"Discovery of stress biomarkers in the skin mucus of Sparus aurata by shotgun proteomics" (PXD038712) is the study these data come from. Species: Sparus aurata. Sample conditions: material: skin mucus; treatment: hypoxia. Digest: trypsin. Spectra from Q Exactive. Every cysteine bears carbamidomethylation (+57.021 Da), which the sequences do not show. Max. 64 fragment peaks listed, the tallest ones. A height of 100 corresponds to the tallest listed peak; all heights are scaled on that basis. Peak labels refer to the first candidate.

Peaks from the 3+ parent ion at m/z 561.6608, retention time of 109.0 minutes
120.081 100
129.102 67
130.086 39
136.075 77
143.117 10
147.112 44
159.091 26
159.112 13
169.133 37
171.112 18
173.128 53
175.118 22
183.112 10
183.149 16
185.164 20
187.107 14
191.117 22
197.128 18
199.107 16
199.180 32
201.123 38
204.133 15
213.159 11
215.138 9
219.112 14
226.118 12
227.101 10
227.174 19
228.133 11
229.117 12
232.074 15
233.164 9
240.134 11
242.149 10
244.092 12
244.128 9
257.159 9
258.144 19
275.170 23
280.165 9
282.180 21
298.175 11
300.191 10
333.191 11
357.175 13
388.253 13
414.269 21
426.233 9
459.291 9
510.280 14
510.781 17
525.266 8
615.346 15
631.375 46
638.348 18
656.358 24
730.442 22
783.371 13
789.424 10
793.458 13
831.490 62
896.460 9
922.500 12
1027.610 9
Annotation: 147.112 is y1, 275.170 is y2, 388.253 is y3, 459.291 is y4, 631.375 is y6, 730.442 is y7, 831.490 is y8, 1027.610 is y10, 201.123 is b2, 300.191 is b3, 656.358 is b6, 129.102 is y1-H2O, 130.086 is y1-NH3, 257.159 is y2-H2O, 258.144 is y2-NH3, 183.112 is b2-H2O, 282.180 is b3-H2O, 638.348 is b6-H2O, 173.128 is a2, 226.118 is internal ATA-H2O, 244.128 is internal ATA, 280.165 is internal PVT-H2O, 298.175 is internal PVT, 357.175 is internal LDQ, 426.233 is internal QPVT
Rank 1: LSVLDQPVTVATAIQK - 99%
Formula: C75H131N19O24
Explained intensity: 45%
Taxon: Sparus aurata